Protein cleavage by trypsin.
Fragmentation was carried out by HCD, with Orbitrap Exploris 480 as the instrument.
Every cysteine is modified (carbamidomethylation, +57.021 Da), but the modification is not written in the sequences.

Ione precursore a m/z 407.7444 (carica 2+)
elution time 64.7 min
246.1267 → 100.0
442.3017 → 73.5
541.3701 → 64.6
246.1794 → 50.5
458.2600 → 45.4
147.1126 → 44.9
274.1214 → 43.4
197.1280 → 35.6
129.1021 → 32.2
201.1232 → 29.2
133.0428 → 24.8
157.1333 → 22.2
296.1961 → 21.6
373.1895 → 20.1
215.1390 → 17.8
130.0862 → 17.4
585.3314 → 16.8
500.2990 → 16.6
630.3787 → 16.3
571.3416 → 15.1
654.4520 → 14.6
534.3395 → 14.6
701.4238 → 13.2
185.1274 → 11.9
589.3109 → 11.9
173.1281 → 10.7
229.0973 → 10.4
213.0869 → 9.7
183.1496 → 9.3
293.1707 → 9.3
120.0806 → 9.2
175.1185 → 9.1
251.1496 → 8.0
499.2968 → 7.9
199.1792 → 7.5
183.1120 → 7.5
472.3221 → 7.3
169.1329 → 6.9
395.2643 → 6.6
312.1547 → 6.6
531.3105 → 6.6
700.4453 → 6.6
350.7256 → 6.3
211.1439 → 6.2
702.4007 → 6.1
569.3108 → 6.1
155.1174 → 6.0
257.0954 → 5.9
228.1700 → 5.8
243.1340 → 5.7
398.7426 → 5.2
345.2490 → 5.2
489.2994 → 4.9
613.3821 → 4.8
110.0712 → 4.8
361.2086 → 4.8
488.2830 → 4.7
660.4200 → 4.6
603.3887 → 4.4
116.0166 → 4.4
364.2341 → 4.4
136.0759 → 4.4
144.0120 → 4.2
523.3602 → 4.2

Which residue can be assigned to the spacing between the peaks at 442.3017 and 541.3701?
The gap comes to 99.0684. The residue that fits is valine (V), residue mass 99.0684.

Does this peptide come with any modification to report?
No modifications to list.

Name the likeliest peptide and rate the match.
1. CLVPVVK 99%

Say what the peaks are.
129.1021 = y1-H2O; 130.0862 = y1-NH3; 133.0428 = a1; 147.1126 = y1; 169.1329 = int(VP-CO); 197.1280 = int(VP); 228.1700 = y2-H2O; 246.1267 = a2; 246.1794 = y2; 274.1214 = b2; 296.1961 = int(VPV); 345.2490 = y3; 373.1895 = b3; 395.2643 = int(VPVV); 398.7426 = p-H2O²⁺; 442.3017 = y4; 541.3701 = y5; 569.3108 = b5; 654.4520 = y6